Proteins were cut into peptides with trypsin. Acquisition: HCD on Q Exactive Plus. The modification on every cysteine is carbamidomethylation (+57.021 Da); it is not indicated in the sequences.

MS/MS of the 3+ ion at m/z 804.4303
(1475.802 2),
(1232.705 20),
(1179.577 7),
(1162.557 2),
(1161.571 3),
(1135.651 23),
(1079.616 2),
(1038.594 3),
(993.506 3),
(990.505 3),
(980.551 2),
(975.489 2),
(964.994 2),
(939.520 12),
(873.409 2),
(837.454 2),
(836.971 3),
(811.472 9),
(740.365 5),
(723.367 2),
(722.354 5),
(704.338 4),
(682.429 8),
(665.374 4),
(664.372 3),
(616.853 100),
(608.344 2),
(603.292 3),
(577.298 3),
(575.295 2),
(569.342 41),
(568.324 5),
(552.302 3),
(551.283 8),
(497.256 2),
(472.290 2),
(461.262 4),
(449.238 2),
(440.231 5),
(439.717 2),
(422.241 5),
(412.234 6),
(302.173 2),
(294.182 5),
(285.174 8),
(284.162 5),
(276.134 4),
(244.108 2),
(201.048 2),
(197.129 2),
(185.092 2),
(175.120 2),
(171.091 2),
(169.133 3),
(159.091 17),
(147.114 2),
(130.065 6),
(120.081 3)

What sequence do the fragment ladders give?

The precursor at m/z 804.4303 with charge 3+ has a neutral mass of 2410.269 Da.

y series, read from the C-terminus, beginning at water plus a proton (19.018):
y1 175.120: +156.102 = R
y? 472.290: +297.170 = a gap that this step does not resolve
y? 569.342: +97.052 = P
y? 682.429: +113.087 = L/I
y? 811.472: +129.043 = E
y? 939.520: +128.048 = Q
y? 1038.594: +99.074 = V
y? 1135.651: +97.057 = P
y? 1232.705: +97.054 = P
y? 1475.802: +243.097 = possibly D + Q, or E + N, or G + W (order not shown)
Subtracting the last y ion from MH+: 935.47 = a gap that this step does not resolve

b ladder as read from the N-terminus, with a proton (1.007) as the base:
b? 302.173: +301.166 = a gap that this step does not resolve
b? 449.238: +147.065 = F
b? 577.298: +128.060 = Q
b? 740.365: +163.067 = Y
b? 993.506: +253.141 = possibly P + R (order not shown)
b? 1179.577: +186.071 = W

The complement of y 1475.802 lies 196.12 from b 740.365: possibly P + V (order not shown)
The complement of y 1475.802 lies 57.02 from b 993.506: G

Result: (301.166 Da)FQY(196.12 Da)GWPPVQELP(297.170 Da)R, incomplete where a mass is shown. L = Leu or Ile.

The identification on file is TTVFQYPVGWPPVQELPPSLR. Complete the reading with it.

301.166 = TTV (calculated 301.164)
196.12 = PV (calculated 196.121)
297.170 = PSL (calculated 297.169)
Total: 2410.269 Da calculated, 2410.269 Da from the precursor.

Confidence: 0.99
Identified fragments: imm. F (120.081); imm. W (159.091); int. PV-CO (169.133); y1 (175.120); b2-H2O (185.092); int. PV (197.129); int. GW (244.108); int. FQ (276.134); b3-H2O (284.162); y5^2+ (285.174); int. PPV (294.182); b3 (302.173); int. PPVQ (422.241); int. PVGW (440.231); b4 (449.238); y8-H2O^2+ (461.262); y4 (472.290); int. PPVQE (551.283); y10^2+ (568.324); y5 (569.342); b5 (577.298); y11-NH3^2+ (608.344); y11^2+ (616.853); int. PPVQEL (664.372); y6 (682.429); b6-H2O (722.354); b6 (740.365); y7 (811.472); y8 (939.520); b9-H2O (975.489); b9 (993.506); y9 (1038.594); y10 (1135.651); b10-H2O (1161.571); b10-NH3 (1162.557); b10 (1179.577); y11 (1232.705); y13 (1475.802)